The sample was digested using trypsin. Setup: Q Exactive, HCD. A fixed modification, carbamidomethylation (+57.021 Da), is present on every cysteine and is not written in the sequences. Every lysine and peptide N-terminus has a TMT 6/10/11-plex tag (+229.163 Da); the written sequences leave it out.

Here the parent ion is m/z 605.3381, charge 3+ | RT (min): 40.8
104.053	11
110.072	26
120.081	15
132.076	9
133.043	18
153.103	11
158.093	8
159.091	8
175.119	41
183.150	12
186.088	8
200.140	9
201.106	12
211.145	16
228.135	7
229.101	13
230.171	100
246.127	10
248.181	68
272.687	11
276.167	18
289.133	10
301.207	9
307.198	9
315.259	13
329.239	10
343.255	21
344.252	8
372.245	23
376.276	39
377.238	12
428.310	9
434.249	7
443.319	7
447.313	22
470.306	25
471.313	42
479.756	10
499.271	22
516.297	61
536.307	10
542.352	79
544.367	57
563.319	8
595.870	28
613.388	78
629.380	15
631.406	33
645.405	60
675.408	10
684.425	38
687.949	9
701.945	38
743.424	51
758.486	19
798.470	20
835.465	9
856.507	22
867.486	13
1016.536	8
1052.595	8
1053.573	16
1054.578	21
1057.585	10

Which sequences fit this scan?
1) AAVAAANCINIPLMR [near certain, 99%]

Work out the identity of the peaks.
m/z 104.05: immonium M
m/z 133.04: immonium C(cam)
m/z 158.09: y1-NH3
m/z 175.12: y1
m/z 230.17: tag ion
m/z 289.13: y2-NH3
m/z 301.21: b1
m/z 344.25: a2
m/z 372.25: b2
m/z 443.32: a3
m/z 471.31: b3
m/z 499.27: y4-NH3
m/z 516.30: y4
m/z 542.35: b4
m/z 613.39: b5
m/z 629.38: y5
m/z 684.43: b6
m/z 743.42: y6
m/z 798.47: b7
m/z 856.51: y7
m/z 1016.54: y8
m/z 1053.57: b9-H2O

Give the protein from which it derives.
Sideroflexin-1 (SFXN1, Q9H9B4), residues 183 to 197 (shared; other genes: 1).

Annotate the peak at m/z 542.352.
That's b4 at m/z 542.352, in other words the first 4 residues (AAVA), charge 1+.

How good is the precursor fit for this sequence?
The calculated value is m/z 605.3375, and the resulting error is +1.1 ppm.